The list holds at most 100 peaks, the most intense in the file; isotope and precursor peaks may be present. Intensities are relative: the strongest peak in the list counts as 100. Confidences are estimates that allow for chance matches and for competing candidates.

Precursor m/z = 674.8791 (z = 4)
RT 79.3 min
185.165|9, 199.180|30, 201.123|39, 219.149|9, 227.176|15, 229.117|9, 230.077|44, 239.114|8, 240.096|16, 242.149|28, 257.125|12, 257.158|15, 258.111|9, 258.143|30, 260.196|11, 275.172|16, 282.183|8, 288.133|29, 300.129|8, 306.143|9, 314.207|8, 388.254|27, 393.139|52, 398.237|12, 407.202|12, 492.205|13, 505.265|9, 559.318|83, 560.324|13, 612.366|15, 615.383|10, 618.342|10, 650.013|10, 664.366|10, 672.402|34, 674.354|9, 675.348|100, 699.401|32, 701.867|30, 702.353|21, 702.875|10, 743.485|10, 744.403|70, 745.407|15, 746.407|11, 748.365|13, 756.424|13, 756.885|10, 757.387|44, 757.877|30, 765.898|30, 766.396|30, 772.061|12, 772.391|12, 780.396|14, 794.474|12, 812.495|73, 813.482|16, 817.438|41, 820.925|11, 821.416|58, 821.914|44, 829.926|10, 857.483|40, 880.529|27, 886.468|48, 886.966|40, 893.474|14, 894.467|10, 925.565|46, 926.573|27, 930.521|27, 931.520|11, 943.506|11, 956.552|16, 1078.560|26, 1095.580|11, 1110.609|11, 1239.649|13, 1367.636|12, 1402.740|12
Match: LKQEISLLLQQYETEHKNLLQK - 0.99
Mods: none
Monoisotopic mass: 2695.4909 Da
Mass error: -1.3 ppm
Share of listed intensity explained: 41%
Bond coverage: 14 of 21
Protein's organism: Streptococcus mutans
Labelled peaks: 257.158 [y2-H2O], 258.143 [y2-NH3], 275.172 [y2], 314.207 [ISL internal], 388.254 [y3], 398.237 [b7-NH3(2+)], 612.366 [b5], 615.383 [y5], 699.401 [b6], 701.867 [y11(2+)], 743.485 [y6], 756.885 [y12-H2O(2+)], 757.387 [y12-NH3(2+)], 765.898 [y12(2+)], 766.396 [y12(2+) M+1], 794.474 [b7-H2O], 812.495 [b7], 820.925 [y13-H2O(2+)], 821.416 [y13-NH3(2+)], 821.914 [y13-NH3(2+) M+1], 829.926 [y13(2+)], 880.529 [y7], 886.468 [y14(2+)], 886.966 [y14(2+) M+1], 925.565 [b8], 926.573 [b8 M+1], 1110.609 [y9], 1239.649 [y10], 1402.740 [y11]
Another precursor seems to contribute: DNYVIPLAMANK/2 at m/z 674.85, with 230.077 [b2], 393.139 [b3], 492.205 [b4], 744.403 [y7], 857.483 [y8], 956.552 [y9]

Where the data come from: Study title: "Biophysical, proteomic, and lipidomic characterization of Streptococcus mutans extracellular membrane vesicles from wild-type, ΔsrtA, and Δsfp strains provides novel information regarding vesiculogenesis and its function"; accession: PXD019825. Source organism: Streptococcus mutans serotype C. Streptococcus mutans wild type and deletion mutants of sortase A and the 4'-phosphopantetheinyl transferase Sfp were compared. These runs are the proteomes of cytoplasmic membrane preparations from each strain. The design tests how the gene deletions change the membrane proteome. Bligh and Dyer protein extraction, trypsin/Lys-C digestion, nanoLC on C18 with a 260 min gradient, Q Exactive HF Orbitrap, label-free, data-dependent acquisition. Digestion protease: trypsin. The instrument used was Q Exactive HF.